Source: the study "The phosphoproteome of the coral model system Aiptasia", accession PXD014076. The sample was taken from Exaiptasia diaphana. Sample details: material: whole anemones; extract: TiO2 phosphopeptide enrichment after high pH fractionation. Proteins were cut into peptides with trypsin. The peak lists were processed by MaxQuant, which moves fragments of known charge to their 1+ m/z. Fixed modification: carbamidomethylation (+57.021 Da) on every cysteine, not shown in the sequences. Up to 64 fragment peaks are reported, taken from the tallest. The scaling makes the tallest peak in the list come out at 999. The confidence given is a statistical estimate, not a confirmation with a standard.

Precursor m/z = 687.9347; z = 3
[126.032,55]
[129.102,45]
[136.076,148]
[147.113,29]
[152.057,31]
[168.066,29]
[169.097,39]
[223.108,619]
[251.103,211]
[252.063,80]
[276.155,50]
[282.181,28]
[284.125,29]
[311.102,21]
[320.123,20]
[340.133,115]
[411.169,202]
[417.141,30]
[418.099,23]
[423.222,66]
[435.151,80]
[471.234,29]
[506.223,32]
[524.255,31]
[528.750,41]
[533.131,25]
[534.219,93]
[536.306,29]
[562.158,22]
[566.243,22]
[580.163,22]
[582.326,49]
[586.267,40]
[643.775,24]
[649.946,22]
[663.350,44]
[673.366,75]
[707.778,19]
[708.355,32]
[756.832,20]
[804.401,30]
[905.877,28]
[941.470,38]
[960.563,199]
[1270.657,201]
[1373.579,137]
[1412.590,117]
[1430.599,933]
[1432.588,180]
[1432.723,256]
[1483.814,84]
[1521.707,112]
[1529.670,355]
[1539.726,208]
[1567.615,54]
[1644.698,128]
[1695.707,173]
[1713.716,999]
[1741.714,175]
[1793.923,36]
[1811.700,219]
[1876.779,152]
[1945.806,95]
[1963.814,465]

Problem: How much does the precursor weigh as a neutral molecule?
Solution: A neutral mass of 2060.782 Da follows from (m/z − 1.00728) × 3.

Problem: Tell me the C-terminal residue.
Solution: K (lysine).

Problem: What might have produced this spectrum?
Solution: SYS(ph)DVGSDDDHMHLFEK (confidence 95%)

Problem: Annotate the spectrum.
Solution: 1713.72 -> y15-H3PO4, 1430.60 -> y12, 223.11 -> a2, 1529.67 -> y13, 1811.70 -> y15, 251.10 -> b2, 1876.78 -> y16-H3PO4, 136.08 -> Imm-Y, 1373.58 -> y11, 1644.70 -> y14, 1412.59 -> y12-H2O, 534.22 -> b5-H3PO4, 435.15 -> b4-H3PO4, 673.37 -> y5, 423.22 -> y3, 276.16 -> y2, 129.10 -> y1-H2O, 528.75 -> y8²⁺, 586.27 -> y9²⁺, 941.47 -> y7, 804.40 -> y6, 536.31 -> y4, 147.11 -> y1, 471.23 -> y7²⁺, 533.13 -> b4, 643.78 -> y10²⁺, 418.10 -> b3, 756.83 -> y13-NH3²⁺, 320.12 -> b3-H3PO4

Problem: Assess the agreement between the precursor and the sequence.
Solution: Calculated m/z: 687.9347; error: 0.0 ppm.

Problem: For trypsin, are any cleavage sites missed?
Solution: It has none.